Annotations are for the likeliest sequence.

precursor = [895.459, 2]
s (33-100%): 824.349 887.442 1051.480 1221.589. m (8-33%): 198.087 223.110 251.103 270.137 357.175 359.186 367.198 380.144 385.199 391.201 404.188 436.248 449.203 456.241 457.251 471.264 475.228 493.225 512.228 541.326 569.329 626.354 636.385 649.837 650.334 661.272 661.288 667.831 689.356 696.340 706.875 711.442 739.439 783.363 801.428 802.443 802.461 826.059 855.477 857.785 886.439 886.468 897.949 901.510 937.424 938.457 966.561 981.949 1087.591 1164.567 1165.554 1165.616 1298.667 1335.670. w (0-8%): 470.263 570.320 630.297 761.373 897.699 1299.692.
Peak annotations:
internal-DALG: 357.18
b4-H2O: 367.20
y3: 404.19
b5: 456.24
b6: 569.33
b7: 626.35
y5: 661.29
y11^2: 667.83
a8: 711.44
b8: 739.44
y6: 824.35
prec-H2O^2: 886.44
y7: 937.42
b10: 966.56
y8: 1051.48
y9: 1164.57
y10: 1221.59
Possible sequences:
#1 LGVDALGLNIYEQNDR [very strong, 99%]
PTMs: none
Molecular formula: C77H124N22O27
Theoretical neutral mass: 1788.9006 Da
Intensity explained: 45%
Protein: Moesin (MSN, P26038)
Location: 218-233
Neutral mass: 1788.903 Da
Peptide ends: one end was not made by the enzyme

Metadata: Organism: Homo sapiens. Sample details: material: esophagogastric junction tissue. Peptides were produced with trypsin as the protease. Instrument of acquisition: autoflex.